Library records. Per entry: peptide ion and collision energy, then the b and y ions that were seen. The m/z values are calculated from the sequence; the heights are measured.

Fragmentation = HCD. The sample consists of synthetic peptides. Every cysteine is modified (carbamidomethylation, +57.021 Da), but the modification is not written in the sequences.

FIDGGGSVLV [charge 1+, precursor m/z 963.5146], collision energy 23
m/z: 474.292 | I: 2 y5
m/z: 490.230 | I: 4 b5
m/z: 531.314 | I: 4 y6
m/z: 547.251 | I: 7 b6
m/z: 588.335 | I: 4 y7
m/z: 634.283 | I: 22 b7
m/z: 703.362 | I: 40 y8
m/z: 733.352 | I: 100 b8
m/z: 816.446 | I: 4 y9
m/z: 846.436 | I: 78 b9

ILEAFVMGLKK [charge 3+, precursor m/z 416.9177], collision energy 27
m/z: 147.113 | I: 14 y1
m/z: 223.160 | I: 2 y4^2+
m/z: 227.175 | I: 31 b2
m/z: 275.208 | I: 18 y2
m/z: 288.681 | I: 10 y5^2+
m/z: 338.215 | I: 6 y6^2+
m/z: 356.218 | I: 6 b3
m/z: 388.292 | I: 6 y3
m/z: 411.749 | I: 22 y7^2+
m/z: 427.255 | I: 9 b4
m/z: 445.313 | I: 63 y4
m/z: 447.267 | I: 28 y8^2+
m/z: 511.789 | I: 49 y9^2+
m/z: 568.331 | I: 65 y10^2+
m/z: 574.324 | I: 8 b5
m/z: 576.354 | I: 100 y5
m/z: 673.392 | I: 2 b6
m/z: 675.422 | I: 57 y6
m/z: 822.491 | I: 47 y7
m/z: 893.528 | I: 57 y8
m/z: 1022.570 | I: 11 y9

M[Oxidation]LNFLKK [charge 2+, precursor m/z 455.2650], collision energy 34
m/z: 147.113 | I: 90 y1
m/z: 261.127 | I: 47 b2
m/z: 275.208 | I: 72 y2
m/z: 325.205 | I: 3 y5^2+
m/z: 375.170 | I: 10 b3
m/z: 381.747 | I: 4 y6^2+
m/z: 388.292 | I: 29 y3
m/z: 522.238 | I: 27 b4
m/z: 535.360 | I: 36 y4
m/z: 635.322 | I: 2 b5
m/z: 649.403 | I: 100 y5
m/z: 762.487 | I: 33 y6

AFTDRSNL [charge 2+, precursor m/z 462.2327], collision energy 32
m/z: 132.102 | I: 3 y1
m/z: 219.113 | I: 11 b2
m/z: 320.160 | I: 1 b3
m/z: 489.278 | I: 6 y4
m/z: 591.289 | I: 1 b5
m/z: 604.305 | I: 15 y5
m/z: 705.353 | I: 100 y6
m/z: 792.363 | I: 5 b7
m/z: 852.421 | I: 7 y7